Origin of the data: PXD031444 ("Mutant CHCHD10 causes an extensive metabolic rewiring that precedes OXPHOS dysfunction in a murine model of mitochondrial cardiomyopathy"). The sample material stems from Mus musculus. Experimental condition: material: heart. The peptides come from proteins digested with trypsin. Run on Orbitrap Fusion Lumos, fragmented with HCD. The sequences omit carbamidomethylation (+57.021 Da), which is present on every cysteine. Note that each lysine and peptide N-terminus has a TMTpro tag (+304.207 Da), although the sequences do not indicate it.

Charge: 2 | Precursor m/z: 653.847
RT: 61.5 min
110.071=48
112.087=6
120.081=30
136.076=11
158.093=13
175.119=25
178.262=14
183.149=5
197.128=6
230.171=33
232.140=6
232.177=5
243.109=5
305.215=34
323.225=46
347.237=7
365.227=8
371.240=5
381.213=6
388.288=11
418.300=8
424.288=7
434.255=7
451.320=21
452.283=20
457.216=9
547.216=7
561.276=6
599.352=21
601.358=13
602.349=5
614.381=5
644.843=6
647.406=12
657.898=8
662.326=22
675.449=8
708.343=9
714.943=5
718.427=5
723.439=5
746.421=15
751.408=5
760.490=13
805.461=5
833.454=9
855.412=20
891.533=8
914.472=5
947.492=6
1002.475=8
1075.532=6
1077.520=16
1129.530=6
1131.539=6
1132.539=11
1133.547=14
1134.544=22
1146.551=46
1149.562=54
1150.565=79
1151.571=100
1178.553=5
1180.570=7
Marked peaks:
175.119 y1
232.140 y2
561.276 y5
708.343 y6
855.412 y7
452.283 b1
599.352 b2
746.421 b3
833.454 b4
947.492 b5
158.093 y1-NH3
457.216 y4-NH3
424.288 a1
718.427 a3
805.461 a4
644.843 precursor-H2O(2+)
112.087 imm(R-NH3)
120.081 imm(F)
305.215 intact tag
Rank 1: FFFSNQGR - 0.99
Modified residues: only the fixed ones
Matched intensity: 25%
Bonds covered: 7 of 7
From protein: Complex I intermediate-associated protein 30, mitochondrial (Ndufaf1, Q9CWX2)
Location: 260-267
Organism: Mus musculus
Order not shown by the fragments: none